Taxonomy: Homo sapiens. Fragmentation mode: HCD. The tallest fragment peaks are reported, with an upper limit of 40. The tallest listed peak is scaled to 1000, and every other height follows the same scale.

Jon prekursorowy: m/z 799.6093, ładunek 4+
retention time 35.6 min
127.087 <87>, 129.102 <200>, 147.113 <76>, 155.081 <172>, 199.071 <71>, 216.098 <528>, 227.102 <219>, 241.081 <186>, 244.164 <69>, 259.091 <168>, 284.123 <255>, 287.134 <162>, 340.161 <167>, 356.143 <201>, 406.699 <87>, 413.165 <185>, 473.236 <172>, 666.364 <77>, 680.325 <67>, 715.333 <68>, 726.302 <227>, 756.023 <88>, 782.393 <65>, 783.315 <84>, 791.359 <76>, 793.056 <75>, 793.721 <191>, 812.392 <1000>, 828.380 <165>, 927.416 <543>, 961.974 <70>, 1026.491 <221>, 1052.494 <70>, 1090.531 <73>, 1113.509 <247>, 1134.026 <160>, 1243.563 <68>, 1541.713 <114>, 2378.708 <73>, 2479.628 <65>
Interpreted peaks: y1 +K = 147.113, y3 +YY = 473.236, y5 +NQ = 715.333, y6 +P = 812.392, y6(2+) = 406.699, y7 +D = 927.416, y8 +V = 1026.491, y9 +S = 1113.509, b2 +SQ = 216.098, b3 +A = 287.134, y1-H2O = 129.102, b2-NH3 = 199.071, internal-GP-CO = 127.087, internal-GP = 155.081, internal-PE = 227.102, internal-EE-H2O = 241.081, internal-EE = 259.091, internal-GPE = 284.123, internal-HTT = 340.161, internal-PEE = 356.143, internal-GPEE = 413.165
Top hit: SQATAAATNHTTDNGVGPEEESVDPNQYYK picked at isotope +1 (0.90)
Elemental formula: C133H200N38O54; Calculated monoisotopic mass: 3193.4072 Da; Explained intensity: 73%; Bond coverage: 9 of 29; Source protein: Lysine--tRNA ligase (KARS1, Q15046); Protein positions: 49-78; Observed mass: 3194.408 Da (M+1 peak)